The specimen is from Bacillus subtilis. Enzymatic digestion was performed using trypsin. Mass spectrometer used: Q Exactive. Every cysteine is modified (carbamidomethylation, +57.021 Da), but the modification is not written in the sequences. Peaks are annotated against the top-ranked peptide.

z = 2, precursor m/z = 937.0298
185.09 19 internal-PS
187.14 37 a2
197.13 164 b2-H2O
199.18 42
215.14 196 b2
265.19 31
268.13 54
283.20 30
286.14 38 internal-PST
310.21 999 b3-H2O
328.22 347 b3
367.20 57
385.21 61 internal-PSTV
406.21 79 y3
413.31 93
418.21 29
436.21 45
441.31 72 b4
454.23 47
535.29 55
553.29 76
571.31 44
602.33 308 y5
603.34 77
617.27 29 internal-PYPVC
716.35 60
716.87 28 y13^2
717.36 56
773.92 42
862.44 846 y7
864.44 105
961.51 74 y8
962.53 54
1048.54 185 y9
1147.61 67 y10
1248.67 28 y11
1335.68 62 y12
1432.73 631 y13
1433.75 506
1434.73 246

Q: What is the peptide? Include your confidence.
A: LTLLPSTVSVPYPVCVK
Confidence in the match: confident
Next best: none

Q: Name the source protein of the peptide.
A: 6-phosphogluconolactonase (pgl, O34499), residues 328 to 344.

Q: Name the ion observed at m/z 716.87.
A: The peak at m/z 716.87 comes from y13^2, that is, the last 13 residues (PSTVSVPYPVCVK), charge 2+.

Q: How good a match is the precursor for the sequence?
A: Calc. m/z 937.0288, error +1.1 ppm.